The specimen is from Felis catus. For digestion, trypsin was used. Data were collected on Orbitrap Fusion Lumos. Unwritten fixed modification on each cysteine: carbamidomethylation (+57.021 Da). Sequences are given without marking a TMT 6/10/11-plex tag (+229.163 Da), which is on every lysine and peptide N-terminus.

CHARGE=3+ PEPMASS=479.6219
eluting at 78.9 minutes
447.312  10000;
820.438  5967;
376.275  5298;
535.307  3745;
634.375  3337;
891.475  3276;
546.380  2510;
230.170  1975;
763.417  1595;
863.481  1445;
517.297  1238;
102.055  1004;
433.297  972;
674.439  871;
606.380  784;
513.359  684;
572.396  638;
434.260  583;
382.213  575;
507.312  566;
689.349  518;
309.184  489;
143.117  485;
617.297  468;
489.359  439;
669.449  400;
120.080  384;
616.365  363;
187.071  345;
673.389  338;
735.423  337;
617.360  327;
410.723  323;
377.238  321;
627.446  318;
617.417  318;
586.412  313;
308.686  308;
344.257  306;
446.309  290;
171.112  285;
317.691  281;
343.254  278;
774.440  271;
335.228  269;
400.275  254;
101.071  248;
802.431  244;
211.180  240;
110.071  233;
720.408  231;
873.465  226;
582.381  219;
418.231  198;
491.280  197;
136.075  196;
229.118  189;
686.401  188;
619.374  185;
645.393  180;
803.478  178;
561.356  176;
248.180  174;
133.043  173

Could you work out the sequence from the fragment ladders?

Taking the precursor at m/z 479.6219 with its charge of 3+, we get a neutral mass of 1435.844 Da.

y ions, from the C-terminus, starting at water plus a proton (19.018):
y1 376.275: +357.257 = K(+229.16)
y2 447.312: +71.037 = A
y3 546.380: +99.068 = V
y4 617.417: +71.037 = A
y5 674.439: +57.022 = G
y6 803.478: +129.039 = E
From the last y ion up to MH+: 633.37 = an unassigned stretch

b ladder from the N-terminus, baseline proton = 1.007:
b1 377.238: +376.231 = F with the terminal +229.16
b2 434.260: +57.022 = G
b3 535.307: +101.047 = T
b4 634.375: +99.068 = V
b5 763.417: +129.042 = E
b6 820.438: +57.021 = G
b7 891.475: +71.037 = A
Between the last b ion and the whole peptide (MH+ - H2O): 527.37 = an unassigned stretch

For the matched peptide, FGTVEGAVAK, the calculated mass is 1435.844 Da.

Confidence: secure
Labelled peaks: 376.275 -> y1, 447.312 -> y2, 546.380 -> y3, 617.417 -> y4, 674.439 -> y5, 803.478 -> y6, 377.238 -> b1, 434.260 -> b2, 535.307 -> b3, 634.375 -> b4, 763.417 -> b5, 820.438 -> b6, 891.475 -> b7, 517.297 -> b3-H2O, 616.365 -> b4-H2O, 802.431 -> b6-H2O, 873.465 -> b7-H2O, 507.312 -> a3, 606.380 -> a4, 735.423 -> a5, 863.481 -> a7, 143.117 -> int. AV-CO, 171.112 -> int. AV, 187.071 -> int. EG, 229.118 -> int. VE, 102.055 -> imm(E), 120.080 -> imm(F), 230.170 -> whole tag